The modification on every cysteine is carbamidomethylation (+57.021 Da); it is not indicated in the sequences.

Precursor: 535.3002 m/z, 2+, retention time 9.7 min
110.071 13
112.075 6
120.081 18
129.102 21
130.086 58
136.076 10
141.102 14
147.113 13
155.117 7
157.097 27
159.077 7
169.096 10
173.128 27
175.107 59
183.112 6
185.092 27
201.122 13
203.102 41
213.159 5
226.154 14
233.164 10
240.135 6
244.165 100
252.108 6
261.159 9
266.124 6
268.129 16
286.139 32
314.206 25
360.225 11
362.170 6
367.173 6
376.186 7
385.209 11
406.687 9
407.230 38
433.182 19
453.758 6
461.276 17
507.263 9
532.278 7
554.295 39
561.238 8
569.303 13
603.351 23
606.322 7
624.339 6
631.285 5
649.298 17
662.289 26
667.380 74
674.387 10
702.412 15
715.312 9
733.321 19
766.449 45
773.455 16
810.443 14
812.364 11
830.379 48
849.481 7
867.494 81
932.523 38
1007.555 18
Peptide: TTTVIFYPK [near certain]
Mods: none | Calculated mass: 1068.5855 Da | Precursor error: +0.3 ppm | Explained intensity: 62% | Backbone bonds with an ion: 7 of 8
Ions assigned:
110.071 13 ?
112.075 6 ?
120.081 18 immonium F
129.102 21 y1-18
130.086 58 y1-17
136.076 10 immonium Y
141.102 14 ?
147.113 13 y1
155.117 7 ?
157.097 27 ?
159.077 7 ?
169.096 10 ?
173.128 27 int(TV-28)
175.107 59 a2
183.112 6 int(TV-18)
185.092 27 b2-18
201.122 13 int(TV)
203.102 41 b2
213.159 5 int(VI)
226.154 14 y2-18
233.164 10 int(IF-28)
240.135 6 ?
244.165 100 y2
252.108 6 ?
261.159 9 int(IF)
266.124 6 ?
268.129 16 ?
286.139 32 b3-18
314.206 25 int(TVI)
360.225 11 int(VIF)
362.170 6 ?
367.173 6 ?
376.186 7 ?
385.209 11 b4-18
406.687 9 ?
407.230 38 y3
433.182 19 ?
453.758 6 ?
461.276 17 int(TVIF)
507.263 9 ?
532.278 7 ?
554.295 39 y4
561.238 8 ?
569.303 13 ?
603.351 23 ?
606.322 7 ?
624.339 6 ?
631.285 5 ?
649.298 17 ?
662.289 26 ?
667.380 74 y5
674.387 10 ?
702.412 15 ?
715.312 9 ?
733.321 19 ?
766.449 45 y6
773.455 16 ?
810.443 14 ?
812.364 11 ?
830.379 48 ?
849.481 7 y7-18
867.494 81 y7
932.523 38 ?
1007.555 18 ?

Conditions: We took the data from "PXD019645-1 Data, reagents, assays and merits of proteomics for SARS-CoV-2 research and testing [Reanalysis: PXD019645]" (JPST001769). The peptides come from proteins digested with trypsin. For these measurements the instrument was Orbitrap Fusion Lumos.